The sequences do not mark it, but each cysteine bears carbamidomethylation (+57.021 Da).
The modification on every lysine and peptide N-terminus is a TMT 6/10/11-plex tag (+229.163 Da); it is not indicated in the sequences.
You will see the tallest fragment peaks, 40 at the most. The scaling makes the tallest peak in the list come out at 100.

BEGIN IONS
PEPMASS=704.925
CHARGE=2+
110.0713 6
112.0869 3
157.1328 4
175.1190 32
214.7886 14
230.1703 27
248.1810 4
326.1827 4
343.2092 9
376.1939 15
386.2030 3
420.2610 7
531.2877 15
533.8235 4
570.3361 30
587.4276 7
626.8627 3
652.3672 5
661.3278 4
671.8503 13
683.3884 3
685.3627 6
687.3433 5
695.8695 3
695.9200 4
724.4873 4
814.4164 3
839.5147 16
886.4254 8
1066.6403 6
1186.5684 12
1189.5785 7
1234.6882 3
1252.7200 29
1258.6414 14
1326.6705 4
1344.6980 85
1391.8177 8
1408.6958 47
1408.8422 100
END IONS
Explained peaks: 175.1190 (y1), 343.2092 (y3), 570.3361 (y5), 685.3627 (y6), 587.4276 (b1), 724.4873 (b2), 839.5147 (b3), 1066.6403 (b5), 533.8235 (b5^2), 326.1827 (y3-17), 695.9200 (precursor-18^2), 1408.8422 (precursor), 110.0713 (immonium H), 112.0869 (immonium R-17), 230.1703 (tag ion)
Assignment: KHN(deam)LNPAR
Confidence: 0.99
Modifications: deamidation on N3
Calculated mass: 1407.8352 Da
Observed mass: 1407.835 Da

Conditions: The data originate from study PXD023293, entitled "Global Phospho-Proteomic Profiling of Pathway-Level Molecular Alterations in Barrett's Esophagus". Derived from Homo sapiens. Digestion of the proteins employed trypsin. Instrument for these spectra: Q Exactive HF-X. Charge deconvolution was applied to those fragments whose charge was readable.